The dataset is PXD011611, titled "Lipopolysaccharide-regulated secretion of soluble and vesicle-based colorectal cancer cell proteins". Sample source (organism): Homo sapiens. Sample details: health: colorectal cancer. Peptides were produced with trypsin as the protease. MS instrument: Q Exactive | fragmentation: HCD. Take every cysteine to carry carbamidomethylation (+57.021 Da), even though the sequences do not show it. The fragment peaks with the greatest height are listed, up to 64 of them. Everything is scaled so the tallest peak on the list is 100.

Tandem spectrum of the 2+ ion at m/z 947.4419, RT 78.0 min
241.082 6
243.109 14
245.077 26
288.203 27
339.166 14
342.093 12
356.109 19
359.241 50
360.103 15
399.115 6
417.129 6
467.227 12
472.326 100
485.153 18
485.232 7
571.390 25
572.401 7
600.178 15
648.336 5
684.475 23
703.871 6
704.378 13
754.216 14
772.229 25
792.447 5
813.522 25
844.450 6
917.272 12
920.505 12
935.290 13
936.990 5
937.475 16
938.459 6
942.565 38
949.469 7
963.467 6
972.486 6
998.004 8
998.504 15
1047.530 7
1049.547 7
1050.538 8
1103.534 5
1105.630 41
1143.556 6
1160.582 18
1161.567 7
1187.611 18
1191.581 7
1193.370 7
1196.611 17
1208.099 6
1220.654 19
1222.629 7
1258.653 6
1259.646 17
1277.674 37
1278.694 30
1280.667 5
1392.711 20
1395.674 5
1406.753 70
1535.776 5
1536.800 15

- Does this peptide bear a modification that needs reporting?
  None.

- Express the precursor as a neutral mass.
  M = (m/z − 1.00728) × 2 = 1892.869 Da.

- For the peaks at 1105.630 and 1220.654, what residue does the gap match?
  Subtraction gives 115.024, which matches the residue mass of aspartate (D) (115.027).

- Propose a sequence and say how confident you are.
  QEDEDGDYEELVLALR
Confidence: 0.99

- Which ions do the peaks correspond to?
  472.326 -> y4, 359.241 -> y3, 1105.630 -> y9, 942.565 -> y8, 1277.674 -> y11, 288.203 -> y2, 245.077 -> int(ED), 571.390 -> y5, 813.522 -> y7, 772.229 -> b7-NH3, 684.475 -> y6, 1392.711 -> y12, 1220.654 -> y10, 356.109 -> b3-NH3, 485.153 -> b4-NH3, 600.178 -> b5-NH3, 360.103 -> int(DED), 935.290 -> b8-NH3, 342.093 -> int(DED-H2O), 1193.370 -> b10-NH3, 417.129 -> int(DEDG), 241.082 -> b2-NH3